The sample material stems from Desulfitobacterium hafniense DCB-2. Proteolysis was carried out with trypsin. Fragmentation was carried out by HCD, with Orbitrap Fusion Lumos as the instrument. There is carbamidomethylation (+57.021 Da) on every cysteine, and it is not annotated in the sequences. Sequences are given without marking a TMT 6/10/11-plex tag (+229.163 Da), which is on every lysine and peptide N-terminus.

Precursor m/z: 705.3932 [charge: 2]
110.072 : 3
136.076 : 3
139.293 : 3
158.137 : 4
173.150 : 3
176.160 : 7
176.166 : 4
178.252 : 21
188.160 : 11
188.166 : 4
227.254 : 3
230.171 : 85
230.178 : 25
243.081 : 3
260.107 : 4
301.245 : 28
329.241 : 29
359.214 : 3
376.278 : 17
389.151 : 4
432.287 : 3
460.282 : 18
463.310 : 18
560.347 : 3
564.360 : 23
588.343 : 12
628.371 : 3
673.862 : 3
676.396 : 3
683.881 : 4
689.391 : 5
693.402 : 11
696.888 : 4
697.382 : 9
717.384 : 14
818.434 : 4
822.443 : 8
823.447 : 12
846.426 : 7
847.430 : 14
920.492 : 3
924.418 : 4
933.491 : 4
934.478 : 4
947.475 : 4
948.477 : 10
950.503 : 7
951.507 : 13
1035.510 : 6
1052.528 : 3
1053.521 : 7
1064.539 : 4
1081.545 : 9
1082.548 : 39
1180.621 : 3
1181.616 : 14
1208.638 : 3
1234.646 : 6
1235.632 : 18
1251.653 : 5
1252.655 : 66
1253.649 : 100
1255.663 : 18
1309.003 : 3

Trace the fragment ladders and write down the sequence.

A precursor at m/z 705.3932 with charge 2+ means a neutral mass of 1408.772 Da.

From a start of water plus a proton (19.018), the y ions read from the C-terminal end:
y1 376.278: +357.260 = K(+229.16)
y2 463.310: +87.032 = S
y3 564.360: +101.050 = T
y4 693.402: +129.042 = E
y5 822.443: +129.041 = E
y6 950.503: +128.060 = Q
y7 1081.545: +131.042 = M
Last y ion to MH+: 328.23 = V with the terminal +229.16

b ions, from the N-terminus, starting at a proton (1.007):
b1 329.241: +328.234 = V with the terminal +229.16
b2 460.282: +131.041 = M
b3 588.343: +128.061 = Q
b4 717.384: +129.041 = E
b5 846.426: +129.042 = E
b6 947.475: +101.049 = T
Subtract the last b ion from the whole peptide (MH+, less water): 444.29 = a gap that could be K(+229.16) + S

The peptide in the match is VMQEETSK, at 1408.764 Da by calculation.

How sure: 99%
Annotation:
376.28: y_1+ +K
463.31: y_2+ +S
564.36: y_3+ +T
693.40: y_4+ +E
822.44: y_5+ +E
950.50: y_6+ +Q
1081.55: y_7+ +M
329.24: b_1+ +V
460.28: b_2+ +M
588.34: b_3+ +Q
717.38: b_4+ +E
846.43: b_5+ +E
947.48: b_6+ +T
301.25: a_1+
432.29: a_2+
560.35: a_3+
689.39: a_4+
818.43: a_5+
389.15: int MQE
230.17: intact tag